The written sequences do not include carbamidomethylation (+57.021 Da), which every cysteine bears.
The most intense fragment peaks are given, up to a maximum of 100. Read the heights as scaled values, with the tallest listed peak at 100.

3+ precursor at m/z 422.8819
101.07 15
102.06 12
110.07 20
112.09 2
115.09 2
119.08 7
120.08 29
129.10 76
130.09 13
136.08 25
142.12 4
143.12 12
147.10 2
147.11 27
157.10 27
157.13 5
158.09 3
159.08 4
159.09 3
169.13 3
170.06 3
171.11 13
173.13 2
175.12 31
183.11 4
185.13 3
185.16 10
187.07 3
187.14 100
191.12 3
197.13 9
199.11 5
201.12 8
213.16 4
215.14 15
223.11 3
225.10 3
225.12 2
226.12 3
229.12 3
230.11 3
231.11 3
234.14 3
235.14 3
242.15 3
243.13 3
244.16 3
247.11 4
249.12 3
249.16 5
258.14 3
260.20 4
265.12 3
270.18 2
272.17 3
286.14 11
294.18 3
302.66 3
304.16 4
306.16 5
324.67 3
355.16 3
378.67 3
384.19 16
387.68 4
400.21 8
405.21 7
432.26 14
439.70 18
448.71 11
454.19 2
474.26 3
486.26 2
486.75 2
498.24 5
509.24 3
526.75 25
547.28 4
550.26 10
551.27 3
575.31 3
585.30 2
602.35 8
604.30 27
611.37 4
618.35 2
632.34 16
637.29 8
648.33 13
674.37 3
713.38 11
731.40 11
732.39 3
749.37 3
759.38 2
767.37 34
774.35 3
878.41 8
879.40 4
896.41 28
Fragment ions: imm(E) at 102.06; imm(R-NH3) at 112.09; internal GV-CO at 129.10; imm(Y) at 136.08; internal LG-CO at 143.12; internal GV at 157.10; y1-NH3 at 158.09; internal LG at 171.11; y1 at 175.12; a2 at 187.14; b2-H2O at 197.13; internal VE-CO at 201.12; b2 at 215.14; internal VE at 229.12; a3 at 244.16; internal KE at 258.14; internal LGV at 270.18; internal GVE at 286.14; y5++ at 302.66; y2 at 304.16; y6++ at 384.19; y3 at 432.26; y7-H2O++ at 439.70; y7++ at 448.71; y8++ at 498.24; y9++ at 526.75; y4 at 547.28; y5 at 604.30; y6 at 767.37; y7-H2O at 878.41; y7 at 896.41
Best hit: TLGVEYGDKER (confident)
Calculated monoisotopic mass: 1265.6252 Da | Precursor mass error: -1.0 ppm | Matched intensity: 59% | Bonds covered: 9 of 10 | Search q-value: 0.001 | From protein: Guanine nucleotide-binding protein G(o) subunit alpha (Gnao1, P18872) | Neutral mass: 1265.624 Da | Order not shown by the fragments: T1-L2

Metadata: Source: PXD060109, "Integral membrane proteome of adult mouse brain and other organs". Sample source (organism): Mus musculus. The sample: genotype: wild type; material: forebrain; extract: integral membrane fraction (carbonate-extracted); time: adult. The protease here was trypsin.